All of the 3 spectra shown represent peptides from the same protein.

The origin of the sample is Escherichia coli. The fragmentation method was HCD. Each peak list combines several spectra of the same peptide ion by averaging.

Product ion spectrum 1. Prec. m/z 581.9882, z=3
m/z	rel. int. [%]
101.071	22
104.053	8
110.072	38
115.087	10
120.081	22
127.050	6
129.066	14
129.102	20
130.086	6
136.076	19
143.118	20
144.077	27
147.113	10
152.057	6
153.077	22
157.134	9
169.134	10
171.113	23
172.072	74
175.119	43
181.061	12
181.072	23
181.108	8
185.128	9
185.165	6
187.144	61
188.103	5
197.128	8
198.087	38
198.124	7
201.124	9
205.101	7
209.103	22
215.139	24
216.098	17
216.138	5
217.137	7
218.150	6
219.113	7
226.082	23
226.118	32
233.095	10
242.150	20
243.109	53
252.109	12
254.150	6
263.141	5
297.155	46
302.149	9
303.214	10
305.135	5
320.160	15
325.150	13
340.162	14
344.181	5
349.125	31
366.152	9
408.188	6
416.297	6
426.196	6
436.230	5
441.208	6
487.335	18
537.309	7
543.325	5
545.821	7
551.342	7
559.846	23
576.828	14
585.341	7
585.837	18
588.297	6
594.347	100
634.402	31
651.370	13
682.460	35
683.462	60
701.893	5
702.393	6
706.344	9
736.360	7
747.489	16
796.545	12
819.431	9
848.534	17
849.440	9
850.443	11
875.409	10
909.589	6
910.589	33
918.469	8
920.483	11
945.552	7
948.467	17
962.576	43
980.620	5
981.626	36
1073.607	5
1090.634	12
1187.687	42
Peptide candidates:
* (carb)-QAVTNPQNTLFAIKR, 99%
Fragment annotation: 101.071: immonium Q, 120.081: immonium F, 144.077: a1, 172.072: b1, 175.119: y1, 226.082: b2-NH3, 243.109: b2, 303.214: y2, 325.150: b3-NH3, 340.162: internal NPQ, 416.297: y3, 426.196: b4-NH3, 441.208: internal TNPQ, 487.335: y4, 537.309: y9-NH3++, 545.821: y9++, 585.341: y10-H2O++, 585.837: y10-NH3++, 594.347: y10++, 634.402: y5, 651.370: y11++, 701.893: y12++, 702.393: y12++ isotope, 747.489: y6, 848.534: y7, 945.552: y8-NH3, 962.576: y8, 1073.607: y9-NH3, 1090.634: y9, 1187.687: y10

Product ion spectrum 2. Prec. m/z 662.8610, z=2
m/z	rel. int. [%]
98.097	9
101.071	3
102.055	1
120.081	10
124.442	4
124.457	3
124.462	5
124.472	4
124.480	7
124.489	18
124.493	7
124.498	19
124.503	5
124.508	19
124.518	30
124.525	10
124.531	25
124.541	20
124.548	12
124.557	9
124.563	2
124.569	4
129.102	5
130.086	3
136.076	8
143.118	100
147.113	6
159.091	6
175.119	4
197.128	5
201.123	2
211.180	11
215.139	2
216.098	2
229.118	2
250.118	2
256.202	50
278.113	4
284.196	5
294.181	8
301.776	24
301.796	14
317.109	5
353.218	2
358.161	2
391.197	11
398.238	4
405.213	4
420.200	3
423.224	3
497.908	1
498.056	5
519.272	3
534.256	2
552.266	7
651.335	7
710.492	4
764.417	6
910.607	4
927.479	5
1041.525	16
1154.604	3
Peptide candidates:
* (cam)-LINYLVEEFK, 99%
Fragment annotation: 102.055: immonium E, 120.081: immonium F, 129.102: y1-H2O, 130.086: y1-NH3, 136.076: immonium Y, 143.118: a1, 147.113: y1, 201.123: internal VE-CO, 229.118: internal VE, 250.118: internal NY-CO, 256.202: a2, 278.113: internal NY, 284.196: b2, 294.181: y2, 358.161: internal VEE, 391.197: internal INY, 398.238: b3, 405.213: y3-H2O, 423.224: y3, 534.256: y4-H2O, 552.266: y4, 651.335: y5, 764.417: y6, 927.479: y7, 1041.525: y8, 1154.604: y9

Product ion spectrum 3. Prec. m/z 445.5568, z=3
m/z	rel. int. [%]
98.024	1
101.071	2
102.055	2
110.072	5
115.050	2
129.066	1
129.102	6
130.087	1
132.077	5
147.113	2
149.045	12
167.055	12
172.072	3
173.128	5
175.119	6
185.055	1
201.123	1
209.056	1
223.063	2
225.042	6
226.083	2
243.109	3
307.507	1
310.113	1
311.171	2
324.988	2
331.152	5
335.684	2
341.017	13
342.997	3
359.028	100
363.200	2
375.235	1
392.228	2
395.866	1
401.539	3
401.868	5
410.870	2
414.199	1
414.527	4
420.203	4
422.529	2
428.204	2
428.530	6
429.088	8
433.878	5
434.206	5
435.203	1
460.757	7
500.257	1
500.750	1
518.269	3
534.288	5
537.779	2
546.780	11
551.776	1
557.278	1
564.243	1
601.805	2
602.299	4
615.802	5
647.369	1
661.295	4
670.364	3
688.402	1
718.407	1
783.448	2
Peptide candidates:
* NQGDHLLHST(cam)R, 99%
Fragment annotation: 101.071: immonium Q, 110.072: immonium H, 175.119: y1, 226.083: b2-NH3, 243.109: b2, 335.684: y5++, 392.228: y6++, 460.757: y7++, 518.269: y8++, 537.779: y9-H2O++, 546.780: y9++, 557.278: y4, 601.805: y10-H2O++, 602.299: y10-NH3++, 670.364: y5, 783.448: y6

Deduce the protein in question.
Chaperone protein DnaK (dnaK, P0A6Y8).

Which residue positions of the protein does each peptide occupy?
QAVTNPQNTLFAIKR (57-71), LINYLVEEFK (236-245), NQGDHLLHSTR (537-547).

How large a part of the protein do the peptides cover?
36 of 638 residues; coverage 6%.